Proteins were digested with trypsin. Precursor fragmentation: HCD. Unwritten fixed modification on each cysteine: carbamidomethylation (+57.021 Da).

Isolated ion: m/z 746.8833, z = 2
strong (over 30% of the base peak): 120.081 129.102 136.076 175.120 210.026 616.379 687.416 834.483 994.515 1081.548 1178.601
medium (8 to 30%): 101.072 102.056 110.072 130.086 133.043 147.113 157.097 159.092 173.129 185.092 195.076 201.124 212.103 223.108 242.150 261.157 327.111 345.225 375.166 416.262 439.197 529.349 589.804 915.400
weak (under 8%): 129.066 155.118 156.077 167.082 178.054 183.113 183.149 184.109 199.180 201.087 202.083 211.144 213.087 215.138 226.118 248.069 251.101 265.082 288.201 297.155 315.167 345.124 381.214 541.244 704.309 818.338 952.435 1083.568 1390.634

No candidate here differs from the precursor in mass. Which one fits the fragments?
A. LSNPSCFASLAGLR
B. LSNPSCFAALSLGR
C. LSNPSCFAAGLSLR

Which one? A, LSNPSCFASLAGLR. Counting the matched b and y ions gives 14 for A, 11 for B and 11 for C.

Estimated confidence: 0.99
Matched peaks:
- AG-CO internal, 101.07
- imm F, 120.08
- AG internal, 129.07
- imm C(cam), 133.04
- PS-CO internal, 157.10
- PS-H2O internal, 167.08
- a2, 173.13
- y1, 175.12
- b2-H2O, 183.11
- NP-CO internal, 184.11
- PS internal, 185.09
- b2, 201.12
- SN internal, 202.08
- NP internal, 212.10
- LAG internal, 242.15
- SC internal, 248.07
- y2, 288.20
- b3-H2O, 297.16
- b3, 315.17
- PSC-H2O internal, 327.11
- PSC internal, 345.12
- y3, 345.23
- y4, 416.26
- y5, 529.35
- y11²⁺, 589.80
- y6, 616.38
- y7, 687.42
- y8, 834.48
- y9, 994.52
- y10, 1081.55
- y11, 1178.60